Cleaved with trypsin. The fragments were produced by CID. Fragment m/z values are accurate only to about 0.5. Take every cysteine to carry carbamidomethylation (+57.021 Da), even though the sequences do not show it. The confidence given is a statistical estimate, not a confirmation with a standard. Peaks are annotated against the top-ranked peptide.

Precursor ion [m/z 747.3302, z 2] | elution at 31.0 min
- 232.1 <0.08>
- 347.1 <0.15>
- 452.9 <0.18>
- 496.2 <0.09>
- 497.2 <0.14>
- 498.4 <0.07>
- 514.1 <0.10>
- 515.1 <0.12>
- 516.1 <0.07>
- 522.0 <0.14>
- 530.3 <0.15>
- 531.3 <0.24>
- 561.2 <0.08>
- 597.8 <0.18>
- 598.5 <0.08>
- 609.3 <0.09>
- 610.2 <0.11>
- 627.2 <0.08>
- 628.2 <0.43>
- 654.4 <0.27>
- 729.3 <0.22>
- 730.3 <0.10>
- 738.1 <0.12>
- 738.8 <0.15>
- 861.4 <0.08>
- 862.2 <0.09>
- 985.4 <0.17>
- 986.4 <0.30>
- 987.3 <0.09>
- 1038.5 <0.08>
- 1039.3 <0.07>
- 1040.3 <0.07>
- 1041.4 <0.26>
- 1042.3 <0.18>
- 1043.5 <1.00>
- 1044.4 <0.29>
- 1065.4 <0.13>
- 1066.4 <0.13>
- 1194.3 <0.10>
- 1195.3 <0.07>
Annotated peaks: y2 = 232.1, y3 = 347.1, y5 = 561.2, y8 = 861.4, y10 = 1065.4, y11 = 1194.3, y11^2 = 597.8, y12^2 = 654.4, y7-NH3 = 729.3, precursor-H2O^2 = 738.1, y11 isotope = 1195.3
Proposed peptide: DAIEGM(+15.99)N(+0.98)GQTLDGR
Reliability: 95%
Not ruled out: none
Bond coverage: 7 of 13; Observed mass: 1492.646 Da; Order not shown by the fragments: D1-A2, G5-M6, N7-Q9, T10-L11, G13-R14